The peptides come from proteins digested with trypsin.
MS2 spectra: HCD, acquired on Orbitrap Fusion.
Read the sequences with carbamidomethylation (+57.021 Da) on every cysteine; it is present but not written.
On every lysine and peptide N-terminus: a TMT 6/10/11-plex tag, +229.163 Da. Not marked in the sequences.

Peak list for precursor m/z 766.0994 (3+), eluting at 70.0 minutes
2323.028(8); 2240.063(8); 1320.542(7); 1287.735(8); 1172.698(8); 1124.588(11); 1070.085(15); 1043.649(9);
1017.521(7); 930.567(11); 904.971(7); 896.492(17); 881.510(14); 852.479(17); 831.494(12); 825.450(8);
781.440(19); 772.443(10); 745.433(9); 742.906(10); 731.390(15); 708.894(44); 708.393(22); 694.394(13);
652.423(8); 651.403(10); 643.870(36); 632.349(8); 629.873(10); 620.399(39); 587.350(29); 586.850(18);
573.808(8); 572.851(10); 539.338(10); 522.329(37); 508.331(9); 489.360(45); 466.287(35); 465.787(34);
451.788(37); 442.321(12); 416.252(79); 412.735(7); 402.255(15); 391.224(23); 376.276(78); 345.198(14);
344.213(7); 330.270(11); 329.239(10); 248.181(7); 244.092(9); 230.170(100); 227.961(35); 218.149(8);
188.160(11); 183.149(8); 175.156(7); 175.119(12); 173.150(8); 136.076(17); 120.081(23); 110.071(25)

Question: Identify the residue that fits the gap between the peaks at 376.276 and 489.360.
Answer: The gap amounts to 113.084; the matching residue is leucine or isoleucine (L/I) at residue mass 113.084.

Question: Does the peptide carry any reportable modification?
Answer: None.

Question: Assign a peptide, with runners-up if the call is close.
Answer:
  DKEVIENENFMLK [near certain, 99%]

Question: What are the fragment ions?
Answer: 120.081: immonium F, 230.170: intact tag, 244.092: int(EN), 345.198: b1, 376.276: y1, 416.252: b3^2+, 465.787: b4^2+, 466.287: b4^2+ isotope, 489.360: y2, 522.329: b5^2+, 586.850: b6^2+, 620.399: y3, 643.870: b7^2+, 708.393: b8^2+, 831.494: b3, 881.510: y5, 930.567: b4, 1043.649: b5, 1124.588: y7, 1172.698: b6

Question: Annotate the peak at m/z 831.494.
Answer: Identity of m/z 831.494: b3 - the first 3 residues (DKE), charge 1+.

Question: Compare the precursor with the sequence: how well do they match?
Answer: Compared with the calculated m/z (766.0990), the error amounts to +0.5 ppm.

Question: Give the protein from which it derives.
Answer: Dilute class unconventional myosin, isoform C (didum, A1Z6Z8), residues 1086 to 1098 (shared; other genes: 1).

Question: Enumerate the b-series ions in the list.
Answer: b1, b3, b4, b5, b6, b7 and b8.